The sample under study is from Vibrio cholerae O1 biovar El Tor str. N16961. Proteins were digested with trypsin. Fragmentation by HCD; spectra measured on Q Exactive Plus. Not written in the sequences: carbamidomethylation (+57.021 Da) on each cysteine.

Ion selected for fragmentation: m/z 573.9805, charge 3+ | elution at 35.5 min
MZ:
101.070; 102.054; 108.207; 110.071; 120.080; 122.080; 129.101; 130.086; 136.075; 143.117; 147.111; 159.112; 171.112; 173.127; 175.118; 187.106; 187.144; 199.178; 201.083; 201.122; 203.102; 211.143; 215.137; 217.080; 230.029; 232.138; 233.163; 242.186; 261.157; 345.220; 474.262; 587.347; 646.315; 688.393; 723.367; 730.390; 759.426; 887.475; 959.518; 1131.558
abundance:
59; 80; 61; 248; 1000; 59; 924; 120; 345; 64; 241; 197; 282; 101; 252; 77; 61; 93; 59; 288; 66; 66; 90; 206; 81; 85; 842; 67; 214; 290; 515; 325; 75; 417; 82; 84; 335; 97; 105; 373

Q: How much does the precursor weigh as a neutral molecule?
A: It is 1718.920 Da, since (m/z − 1.00728) × 3 gives that value.

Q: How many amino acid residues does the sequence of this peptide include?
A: It contains 15 residues.

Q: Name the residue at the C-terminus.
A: Arginine, written R.

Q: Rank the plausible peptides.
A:
#1 IFSLKDEQATIELGR | near certain, 99%

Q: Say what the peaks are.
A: 101.070 Q immonium, 102.054 E immonium, 120.080 F immonium, 143.117 int LG-CO, 171.112 int LG, 173.127 int SL-CO, 175.118 y1, 187.144 int TI-CO, 201.122 int SL, 215.137 int TI, 232.138 y2, 233.163 a2, 242.186 int LK, 261.157 b2, 345.220 y3, 474.262 y4, 587.347 y5, 688.393 y6, 730.390 y13(2+), 759.426 y7, 887.475 y8, 1131.558 y10

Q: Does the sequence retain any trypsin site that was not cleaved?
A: No cut occurred after K5, so the count is 1.

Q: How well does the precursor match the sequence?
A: Theory gives m/z 573.9807; the error is then -0.4 ppm.